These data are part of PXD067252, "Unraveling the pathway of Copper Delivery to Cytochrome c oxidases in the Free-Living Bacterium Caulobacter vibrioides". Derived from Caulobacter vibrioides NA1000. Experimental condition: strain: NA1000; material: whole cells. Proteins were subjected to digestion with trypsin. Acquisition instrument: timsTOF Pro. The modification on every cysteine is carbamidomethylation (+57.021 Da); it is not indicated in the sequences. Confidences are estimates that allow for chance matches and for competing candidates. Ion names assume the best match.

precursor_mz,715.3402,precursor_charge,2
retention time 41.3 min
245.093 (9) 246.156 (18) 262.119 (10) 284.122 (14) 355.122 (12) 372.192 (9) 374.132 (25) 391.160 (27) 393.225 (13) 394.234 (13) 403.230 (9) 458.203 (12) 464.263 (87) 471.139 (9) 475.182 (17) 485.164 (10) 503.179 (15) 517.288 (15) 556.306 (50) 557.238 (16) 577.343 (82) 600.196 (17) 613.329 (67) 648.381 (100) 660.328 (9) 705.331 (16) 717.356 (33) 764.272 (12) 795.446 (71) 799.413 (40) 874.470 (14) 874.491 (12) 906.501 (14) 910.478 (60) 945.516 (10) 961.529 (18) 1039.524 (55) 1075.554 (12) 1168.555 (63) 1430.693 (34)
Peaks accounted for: b_2-NH3 = 245.093, y_2 = 246.156, b_2 = 262.119, b_3-NH3 = 374.132, b_3 = 391.160, y_3 = 393.225, y_4 = 464.263, b_4-NH3 = 503.179, y_5 = 577.343, y_6 = 648.381, y_7 = 795.446, y_8 = 910.478, y_9 = 1039.524, y_10 = 1168.555
Potential peptides:
1) FNEEDFAIAFAR, high
Elemental formula: C66H92N16O20; Calculated mass: 1428.6674 Da; Precursor error: -1.1 ppm; Share of listed intensity explained: 56%; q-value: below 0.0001; Protein's organism: Caulobacter vibrioides